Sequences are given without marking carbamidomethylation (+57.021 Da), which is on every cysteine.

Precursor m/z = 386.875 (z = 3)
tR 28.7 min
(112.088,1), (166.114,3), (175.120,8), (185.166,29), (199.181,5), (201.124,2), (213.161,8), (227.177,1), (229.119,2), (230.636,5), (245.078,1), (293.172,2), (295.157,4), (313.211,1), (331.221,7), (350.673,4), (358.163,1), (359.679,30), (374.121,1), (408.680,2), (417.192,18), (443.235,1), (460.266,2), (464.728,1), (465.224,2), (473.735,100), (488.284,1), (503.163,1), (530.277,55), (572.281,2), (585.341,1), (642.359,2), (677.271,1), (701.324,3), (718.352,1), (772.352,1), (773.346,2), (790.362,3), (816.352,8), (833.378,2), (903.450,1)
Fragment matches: y(1) +R (175.120), y(2) +R (331.221), y(2)(2+) (166.114), y(3) +E (460.266), y(3)(2+) (230.636), y(4)(2+) +E (295.157), y(5) +E (718.352), y(5)(2+) (359.679), y(6) +D (833.378), y(6)(2+) (417.192), y(7)(2+) +I (473.735), y(8)(2+) +L (530.277), b(2) +VL (213.161), y(2)-18 (313.211), y(3)-17 (443.235), y(4)-17 (572.281), y(5)-17 (701.324), y(5)-18(2+) (350.673), y(6)-17 (816.352), y(6)-17(2+) (408.680), y(7)-18(2+) (464.728), y(7)-17(2+) (465.224), a(2) (185.166), internal LI-28 (199.181), internal ID-28 (201.124), internal LI (227.177), internal ID (229.119), internal DE (245.078), internal IDE (358.163), internal DEE (374.121), internal DEEE (503.163), imm. R-17 (112.088)
Putative peptide: VLIDEEERR
Confidence: almost certain
PTMs: none
Molecular formula: C48H83N15O18
Monoisotopic mass: 1157.6041 Da
From protein: Vacuolar protein sorting-associated protein 26B (VPS26B, Q4G0F5)
Position in protein: 275-283
Neutral mass: 1157.603 Da
Order taken from the database: none

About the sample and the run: organism=Homo sapiens. Fragmentation mode: HCD.